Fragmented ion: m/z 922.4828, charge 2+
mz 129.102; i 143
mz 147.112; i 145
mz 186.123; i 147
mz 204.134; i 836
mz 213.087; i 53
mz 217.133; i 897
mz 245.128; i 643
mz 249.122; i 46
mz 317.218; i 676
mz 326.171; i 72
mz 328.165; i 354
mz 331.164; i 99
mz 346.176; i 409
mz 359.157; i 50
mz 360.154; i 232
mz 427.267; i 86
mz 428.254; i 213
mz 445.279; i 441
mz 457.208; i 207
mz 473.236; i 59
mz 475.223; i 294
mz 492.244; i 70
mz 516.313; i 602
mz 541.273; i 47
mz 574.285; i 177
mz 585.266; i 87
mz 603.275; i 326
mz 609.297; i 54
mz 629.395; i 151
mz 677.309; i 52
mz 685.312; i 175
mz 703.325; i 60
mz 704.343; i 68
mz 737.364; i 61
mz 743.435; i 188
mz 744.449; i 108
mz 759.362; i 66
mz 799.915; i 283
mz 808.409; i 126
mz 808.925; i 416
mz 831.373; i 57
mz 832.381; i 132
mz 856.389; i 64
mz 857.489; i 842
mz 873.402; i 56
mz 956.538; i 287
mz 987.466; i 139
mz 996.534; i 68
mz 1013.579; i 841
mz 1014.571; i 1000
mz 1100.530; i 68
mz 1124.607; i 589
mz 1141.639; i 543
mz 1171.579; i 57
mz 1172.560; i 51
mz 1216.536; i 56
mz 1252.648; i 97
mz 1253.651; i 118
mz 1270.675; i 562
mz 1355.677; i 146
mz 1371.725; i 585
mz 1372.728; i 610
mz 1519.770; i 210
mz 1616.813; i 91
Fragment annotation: 129.102 (y1-H2O+), 147.112 (y1+), 186.123 (y2-H2O+), 204.134 (y2+), 213.087 (internal-DP), 217.133 (internal-PF-CO), 245.128 (internal-PF), 249.122 (internal-FT), 317.218 (y3+), 326.171 (b3+), 328.165 (internal-PFT-H2O), 346.176 (internal-PFT), 359.157 (internal-TEQ), 360.154 (internal-DPF), 427.267 (y4-H2O+), 428.254 (y4-NH3+), 445.279 (y4+), 473.236 (b4+), 516.313 (y5+), 574.285 (b5+), 603.275 (internal-PFTEQ), 629.395 (y6+), 685.312 (b6-H2O+), 703.325 (b6+), 743.435 (y7+), 799.915 (y15-NH3++), 831.373 (b7+), 857.489 (y8+), 956.538 (y9+), 987.466 (b9+), 996.534 (y10-NH3+), 1013.579 (y10+), 1124.607 (y11-NH3+), 1141.639 (y11+), 1252.648 (y12-H2O+), 1253.651 (y12-NH3+), 1270.675 (y12+), 1371.725 (y13+), 1372.728 (y13+ iso1)
Possible identities:
1. LDPFTEQGVNNLAQLGK	99%
Mods: none | Chemical formula: C81H130N22O27 | Share of listed intensity explained: 78% | Bond coverage: 14 of 16 | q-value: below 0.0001 | Protein: Coatomer subunit zeta (SMACR_05829, A0A8S8ZLV3) | Taxon: Sordaria macrospora | Measured neutral mass: 1842.951 Da

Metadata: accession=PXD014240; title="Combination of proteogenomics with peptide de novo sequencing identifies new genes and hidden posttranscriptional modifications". Taxon: Sordaria macrospora. Recorded for this sample: strain: R19027 (wild type); genotype: wild type; genome: PRJNA391581; material: mycelium; time: 7 days; medium: BMM liquid medium; method: trypsin digestion, pH 8. enzyme=trypsin.